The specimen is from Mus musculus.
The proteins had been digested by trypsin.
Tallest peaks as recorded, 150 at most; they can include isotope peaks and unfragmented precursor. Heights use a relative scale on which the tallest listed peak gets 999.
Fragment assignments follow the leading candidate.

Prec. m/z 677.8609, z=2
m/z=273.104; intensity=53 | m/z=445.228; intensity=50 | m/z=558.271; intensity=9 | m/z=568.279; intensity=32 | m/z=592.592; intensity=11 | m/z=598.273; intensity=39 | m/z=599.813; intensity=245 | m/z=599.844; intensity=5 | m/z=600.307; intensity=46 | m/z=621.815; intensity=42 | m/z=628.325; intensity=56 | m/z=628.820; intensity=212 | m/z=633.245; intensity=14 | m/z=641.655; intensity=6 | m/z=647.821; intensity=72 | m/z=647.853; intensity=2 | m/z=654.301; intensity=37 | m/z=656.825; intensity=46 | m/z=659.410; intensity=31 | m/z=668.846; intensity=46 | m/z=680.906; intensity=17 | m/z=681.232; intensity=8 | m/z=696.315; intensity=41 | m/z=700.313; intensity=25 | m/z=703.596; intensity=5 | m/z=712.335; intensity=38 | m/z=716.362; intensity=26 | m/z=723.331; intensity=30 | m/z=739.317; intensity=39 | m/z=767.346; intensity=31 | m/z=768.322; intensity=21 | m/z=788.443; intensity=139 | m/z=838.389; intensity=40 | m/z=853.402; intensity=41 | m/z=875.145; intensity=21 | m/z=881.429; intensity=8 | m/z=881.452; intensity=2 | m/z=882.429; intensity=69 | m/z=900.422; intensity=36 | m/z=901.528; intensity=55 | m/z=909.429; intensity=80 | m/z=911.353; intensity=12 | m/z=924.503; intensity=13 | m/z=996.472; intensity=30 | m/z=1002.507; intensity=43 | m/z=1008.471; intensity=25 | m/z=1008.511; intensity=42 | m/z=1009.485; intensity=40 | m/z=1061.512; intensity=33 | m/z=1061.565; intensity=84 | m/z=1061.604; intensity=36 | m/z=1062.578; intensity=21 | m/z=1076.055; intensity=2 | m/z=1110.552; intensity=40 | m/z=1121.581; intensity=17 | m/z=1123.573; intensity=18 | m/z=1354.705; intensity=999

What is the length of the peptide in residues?
Residue count: 13.

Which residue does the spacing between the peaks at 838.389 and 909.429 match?
The gap is 71.040, which matches alanine (A), residue mass 71.037.

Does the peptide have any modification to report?
Yes. Reportable: carbamidomethylation on C4.

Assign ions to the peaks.
659.41 → y7
788.44 → y8 +E
901.53 → y9 +L
1061.57 → y10 +C[+57.0215]
599.81 → y11^2 +H
628.33 → y12^2 +G
696.32 → b6
767.35 → b7 +A
838.39 → b8 +A
909.43 → b9 +A
1008.51 → b10 +V
1121.58 → b11 +L
881.43 → a9
668.85 → prec-H2O^2
1062.58 → y10 13C

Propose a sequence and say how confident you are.
VGHC[+57.0215]LEAAAVLSK
Match confidence: 99%

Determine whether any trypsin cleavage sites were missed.
Missed sites: 0.

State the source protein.
Pyruvate dehydrogenase E1 component subunit beta, mitochondrial (Pdhb, Q9D051), residues 246 to 258.